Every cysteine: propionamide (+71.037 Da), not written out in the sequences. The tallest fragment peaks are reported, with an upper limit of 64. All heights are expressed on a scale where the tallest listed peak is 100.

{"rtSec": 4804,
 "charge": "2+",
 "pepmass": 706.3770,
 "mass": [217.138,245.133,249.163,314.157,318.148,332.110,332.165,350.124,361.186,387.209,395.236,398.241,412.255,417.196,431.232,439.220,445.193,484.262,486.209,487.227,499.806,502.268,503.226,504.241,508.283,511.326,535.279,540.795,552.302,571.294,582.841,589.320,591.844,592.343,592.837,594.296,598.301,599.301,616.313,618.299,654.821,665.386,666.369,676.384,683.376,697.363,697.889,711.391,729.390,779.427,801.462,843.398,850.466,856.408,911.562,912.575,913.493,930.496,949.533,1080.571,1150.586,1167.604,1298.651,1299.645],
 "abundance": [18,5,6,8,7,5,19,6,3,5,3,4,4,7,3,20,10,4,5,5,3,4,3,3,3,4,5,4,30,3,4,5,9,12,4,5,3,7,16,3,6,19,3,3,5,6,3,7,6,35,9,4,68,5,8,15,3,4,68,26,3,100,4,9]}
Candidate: LMSMVANLLYEK
Match probability: 99%
Formula: C63H106N14O18S2 | Calculated monoisotopic mass: 1410.7251 Da | Explained intensity: 67% | Backbone bonds with an ion: 9 of 11 | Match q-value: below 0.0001 | Order not shown by the fragments: Y10-K12
Peak annotations:
| m/z | ion |
|---|---|
| 217.138 | a2 |
| 245.133 | b2 |
| 314.157 | b3-H2O |
| 318.148 | int SMV |
| 332.165 | b3 |
| 398.241 | int VANL |
| 412.255 | int ANLL |
| 439.220 | y3 |
| 445.193 | b4-H2O |
| 535.279 | y4-NH3 |
| 540.795 | y9++ |
| 552.302 | y4 |
| 665.386 | y5 |
| 697.363 | precursor-H2O++ |
| 779.427 | y6 |
| 843.398 | b8-NH3 |
| 850.466 | y7 |
| 949.533 | y8 |
| 1080.571 | y9 |
| 1150.586 | y10-NH3 |
| 1167.604 | y10 |
| 1298.651 | y11 |

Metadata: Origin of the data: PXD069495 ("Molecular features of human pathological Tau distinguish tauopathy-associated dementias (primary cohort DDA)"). The sample was obtained from Homo sapiens. Recorded for this sample: material: cerebral cortex; clinical group: chronic traumatic encephalopathy; extract: sarkosyl-insoluble fraction. The sample was digested using trypsin. Instrument used: timsTOF Pro.